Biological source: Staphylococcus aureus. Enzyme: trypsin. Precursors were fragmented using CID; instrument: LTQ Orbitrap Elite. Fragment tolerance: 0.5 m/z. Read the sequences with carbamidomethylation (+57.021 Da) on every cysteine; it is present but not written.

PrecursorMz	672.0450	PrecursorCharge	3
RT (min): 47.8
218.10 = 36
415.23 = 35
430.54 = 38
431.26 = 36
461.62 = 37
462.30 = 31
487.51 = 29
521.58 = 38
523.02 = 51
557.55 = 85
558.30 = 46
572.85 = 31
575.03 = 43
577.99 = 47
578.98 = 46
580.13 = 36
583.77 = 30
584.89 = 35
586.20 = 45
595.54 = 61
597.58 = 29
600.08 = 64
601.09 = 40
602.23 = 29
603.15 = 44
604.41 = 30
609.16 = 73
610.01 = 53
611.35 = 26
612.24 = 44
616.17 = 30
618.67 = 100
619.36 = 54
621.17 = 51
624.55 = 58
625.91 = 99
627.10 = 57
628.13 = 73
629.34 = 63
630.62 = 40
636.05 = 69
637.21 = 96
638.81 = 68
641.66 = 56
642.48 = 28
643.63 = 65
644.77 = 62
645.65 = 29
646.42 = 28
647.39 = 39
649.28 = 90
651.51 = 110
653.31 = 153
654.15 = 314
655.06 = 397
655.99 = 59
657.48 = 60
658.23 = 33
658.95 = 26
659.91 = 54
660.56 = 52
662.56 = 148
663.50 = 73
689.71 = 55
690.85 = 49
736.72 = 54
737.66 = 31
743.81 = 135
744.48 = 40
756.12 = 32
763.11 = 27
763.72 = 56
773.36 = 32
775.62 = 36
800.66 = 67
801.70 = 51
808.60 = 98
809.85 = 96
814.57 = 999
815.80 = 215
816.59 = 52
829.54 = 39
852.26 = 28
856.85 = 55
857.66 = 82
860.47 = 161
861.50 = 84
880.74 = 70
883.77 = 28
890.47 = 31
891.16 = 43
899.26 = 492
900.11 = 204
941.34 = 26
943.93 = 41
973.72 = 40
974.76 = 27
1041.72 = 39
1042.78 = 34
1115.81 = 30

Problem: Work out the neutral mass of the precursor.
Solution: 2013.113 Da, from (m/z − 1.00728) × 3.

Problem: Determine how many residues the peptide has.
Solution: Peptide length = 19 residues.

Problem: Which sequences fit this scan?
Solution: TSLLKEIANAISTNKPDAK
How sure: 0.99

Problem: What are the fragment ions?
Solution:
mz,ion
218.10,y2
415.23,b4
773.36,y7
860.47,y8
861.50,y8 isotope
899.26,b17 2+
1041.72,b10

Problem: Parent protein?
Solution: Transcription termination factor Rho (rho, Q9AGF7), residues 198 to 216 (other genes whose proteins hold it: 2).

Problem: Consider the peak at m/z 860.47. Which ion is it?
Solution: The ion at m/z 860.47 is y8, corresponding to the last 8 residues (STNKPDAK), charge 1+.

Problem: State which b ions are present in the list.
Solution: b4, b10 and b17.

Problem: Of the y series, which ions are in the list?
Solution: y2, y7 and y8.